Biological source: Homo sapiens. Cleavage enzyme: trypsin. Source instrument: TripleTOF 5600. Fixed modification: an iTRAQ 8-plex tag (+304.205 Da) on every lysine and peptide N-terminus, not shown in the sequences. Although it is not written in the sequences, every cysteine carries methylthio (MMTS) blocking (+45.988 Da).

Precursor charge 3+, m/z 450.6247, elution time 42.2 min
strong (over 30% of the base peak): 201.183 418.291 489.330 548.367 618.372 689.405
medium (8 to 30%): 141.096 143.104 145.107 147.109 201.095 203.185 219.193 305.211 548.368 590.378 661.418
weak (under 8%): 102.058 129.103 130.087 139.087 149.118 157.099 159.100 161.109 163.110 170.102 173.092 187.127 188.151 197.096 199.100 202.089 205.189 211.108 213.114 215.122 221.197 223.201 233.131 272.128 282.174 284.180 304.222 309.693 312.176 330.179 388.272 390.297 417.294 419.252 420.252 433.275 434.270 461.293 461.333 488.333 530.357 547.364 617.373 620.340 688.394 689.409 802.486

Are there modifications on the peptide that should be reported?
No, none.

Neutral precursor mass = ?
Take the m/z, subtract 1.00728, multiply what remains by 3, and you get 1348.852 Da.

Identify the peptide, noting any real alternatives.
LAEALPK (probable, 90%)

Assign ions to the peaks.
mz,ion
548.368,y2
418.291,b1
489.330,b2
618.372,b3
689.409,b4
802.486,b5
530.357,y2-H2O
390.297,a1
461.333,a2
590.378,a3
661.418,a4
305.211,intact tag